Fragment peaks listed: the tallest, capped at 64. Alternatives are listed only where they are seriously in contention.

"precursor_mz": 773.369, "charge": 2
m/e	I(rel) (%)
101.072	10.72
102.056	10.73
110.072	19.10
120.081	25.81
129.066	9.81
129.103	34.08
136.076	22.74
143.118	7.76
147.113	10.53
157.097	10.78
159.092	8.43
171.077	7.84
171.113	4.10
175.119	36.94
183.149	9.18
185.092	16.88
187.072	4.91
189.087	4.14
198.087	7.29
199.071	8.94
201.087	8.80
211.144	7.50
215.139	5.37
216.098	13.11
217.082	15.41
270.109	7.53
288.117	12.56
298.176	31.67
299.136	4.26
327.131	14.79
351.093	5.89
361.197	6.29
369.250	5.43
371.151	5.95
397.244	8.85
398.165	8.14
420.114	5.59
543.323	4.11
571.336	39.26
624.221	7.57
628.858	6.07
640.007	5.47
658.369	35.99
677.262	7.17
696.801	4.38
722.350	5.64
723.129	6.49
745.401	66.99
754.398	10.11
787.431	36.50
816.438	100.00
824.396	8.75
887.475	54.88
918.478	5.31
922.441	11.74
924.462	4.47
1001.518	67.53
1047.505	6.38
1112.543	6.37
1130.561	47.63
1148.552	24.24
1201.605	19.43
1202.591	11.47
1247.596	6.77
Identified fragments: y1 +R at 175.119 | y2 +W at 361.197 | y4 +PL at 571.336 | y5 +S at 658.369 | y6 +S at 745.401 | y7 +A at 816.438 | y8 +A at 887.475 | y9 +N at 1001.518 | y10 +E at 1130.561 | y11 +A at 1201.605 | b2 +GA at 129.066 | b3 +S at 216.098 | y10-H2O at 1112.543 | b3-H2O at 198.087 | b4-H2O at 327.131 | b5-H2O at 398.165 | a2 at 101.072 | internal SP-CO at 157.097 | internal PL-CO at 183.149 | internal SP at 185.092 | internal SE-CO at 189.087 | internal SE-H2O at 199.071 | internal EA at 201.087 | internal PL at 211.144 | internal SE at 217.082 | internal ASE-H2O at 270.109 | internal ASE at 288.117 | internal SPL at 298.176 | E immonium at 102.056 | W immonium at 159.092
Sequence: GASEAENAASSPLWR - near certain
Elemental formula: C65H100N20O24 | Theoretical neutral mass: 1544.7219 Da | Bonds covered: 12 of 14 | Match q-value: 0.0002 | Organism: Trypanosoma brucei | Measured neutral mass: 1544.723 Da

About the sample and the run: Origin (species): Trypanosoma brucei. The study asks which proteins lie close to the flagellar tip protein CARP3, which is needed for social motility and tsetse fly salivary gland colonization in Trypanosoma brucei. The digest was prepared with trypsin. MS/MS acquired on Q Exactive. Peaks come from MaxQuant's processed lists, in which most multiply charged fragments are given as 1+.